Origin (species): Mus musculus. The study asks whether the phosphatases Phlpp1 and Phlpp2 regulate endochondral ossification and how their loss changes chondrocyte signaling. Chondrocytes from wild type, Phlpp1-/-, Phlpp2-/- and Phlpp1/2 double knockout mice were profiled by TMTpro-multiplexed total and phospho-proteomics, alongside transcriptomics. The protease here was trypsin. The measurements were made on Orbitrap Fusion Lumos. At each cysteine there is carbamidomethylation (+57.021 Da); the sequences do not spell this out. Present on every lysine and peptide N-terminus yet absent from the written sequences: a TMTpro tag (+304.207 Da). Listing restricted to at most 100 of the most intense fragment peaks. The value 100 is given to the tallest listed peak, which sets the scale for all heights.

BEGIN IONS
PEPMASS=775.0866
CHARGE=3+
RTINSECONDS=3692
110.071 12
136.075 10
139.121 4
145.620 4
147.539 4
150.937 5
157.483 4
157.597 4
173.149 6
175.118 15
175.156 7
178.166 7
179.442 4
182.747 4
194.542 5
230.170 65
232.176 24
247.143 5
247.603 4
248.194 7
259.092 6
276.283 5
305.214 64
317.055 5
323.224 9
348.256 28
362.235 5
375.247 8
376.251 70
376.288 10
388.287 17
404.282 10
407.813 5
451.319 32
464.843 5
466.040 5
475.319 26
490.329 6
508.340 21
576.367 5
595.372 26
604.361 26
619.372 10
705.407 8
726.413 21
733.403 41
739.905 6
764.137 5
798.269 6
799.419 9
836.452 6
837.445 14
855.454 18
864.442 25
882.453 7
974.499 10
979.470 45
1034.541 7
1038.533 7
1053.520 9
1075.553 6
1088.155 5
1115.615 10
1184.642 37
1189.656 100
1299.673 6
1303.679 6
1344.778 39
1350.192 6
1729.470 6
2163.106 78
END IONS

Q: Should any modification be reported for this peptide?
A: Yes, the following: deamidation on N6.

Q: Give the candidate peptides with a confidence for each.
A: AVEEMN(deam)GKEMSGK [secure]

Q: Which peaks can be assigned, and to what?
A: 451.32 (y1); 508.34 (y2); 595.37 (y3); 726.41 (y4); 855.45 (y5); 1344.78 (y7); 974.50 (y12(2+)); 376.25 (b1); 475.32 (b2); 604.36 (b3); 733.40 (b4); 864.44 (b5); 979.47 (b6); 799.42 (b9(2+)); 490.33 (y2-H2O); 837.45 (y5-H2O); 348.26 (a1); 576.37 (a3); 705.41 (a4); 836.45 (a5); 619.37 (internal-GKE); 305.21 (whole tag)

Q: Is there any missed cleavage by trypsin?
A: 1, C-terminal to K8.